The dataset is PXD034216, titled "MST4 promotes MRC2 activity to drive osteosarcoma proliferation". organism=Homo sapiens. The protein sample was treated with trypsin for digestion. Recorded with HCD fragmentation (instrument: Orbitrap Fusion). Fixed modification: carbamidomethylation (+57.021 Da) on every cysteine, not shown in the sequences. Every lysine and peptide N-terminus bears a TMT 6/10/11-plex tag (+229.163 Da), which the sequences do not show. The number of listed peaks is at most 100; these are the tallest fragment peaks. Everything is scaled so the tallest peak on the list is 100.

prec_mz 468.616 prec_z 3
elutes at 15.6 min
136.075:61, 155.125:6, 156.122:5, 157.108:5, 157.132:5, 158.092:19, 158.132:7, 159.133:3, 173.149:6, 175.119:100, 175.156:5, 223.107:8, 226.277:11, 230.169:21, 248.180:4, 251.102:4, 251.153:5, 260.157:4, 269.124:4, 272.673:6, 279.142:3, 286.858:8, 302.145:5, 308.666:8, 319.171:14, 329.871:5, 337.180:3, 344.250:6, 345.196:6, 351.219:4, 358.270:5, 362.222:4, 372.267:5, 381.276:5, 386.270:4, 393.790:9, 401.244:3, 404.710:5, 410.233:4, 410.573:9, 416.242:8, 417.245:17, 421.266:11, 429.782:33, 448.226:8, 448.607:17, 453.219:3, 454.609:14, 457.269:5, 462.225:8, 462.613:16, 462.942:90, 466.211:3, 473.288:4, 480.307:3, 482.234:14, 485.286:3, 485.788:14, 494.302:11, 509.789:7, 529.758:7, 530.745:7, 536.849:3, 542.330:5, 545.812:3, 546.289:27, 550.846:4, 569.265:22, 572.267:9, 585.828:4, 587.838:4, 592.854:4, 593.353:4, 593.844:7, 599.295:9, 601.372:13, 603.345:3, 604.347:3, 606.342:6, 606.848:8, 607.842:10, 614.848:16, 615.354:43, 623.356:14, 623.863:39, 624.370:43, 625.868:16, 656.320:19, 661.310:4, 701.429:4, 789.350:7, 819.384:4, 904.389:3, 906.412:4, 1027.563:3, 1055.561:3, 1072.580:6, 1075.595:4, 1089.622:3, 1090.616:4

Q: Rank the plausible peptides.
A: RKDEIER
Match confidence: 99%

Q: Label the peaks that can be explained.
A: y1 = 175.119, precursor-NH3+++ = 462.942, b3++ = 429.782, y4 = 546.289, cleaved tag = 230.169, y1-NH3 = 158.092, y3 = 417.245, precursor-H2O+++ = 462.613, b4-NH3++ = 485.788, b4++ = 494.302, b3-NH3++ = 421.266, b6-NH3++ = 606.848, y6++ = 509.789, b5-NH3++ = 542.330, b2++ = 372.267, y1-H2O = 157.108, y5 = 661.310, b1 = 386.270, b5++ = 550.846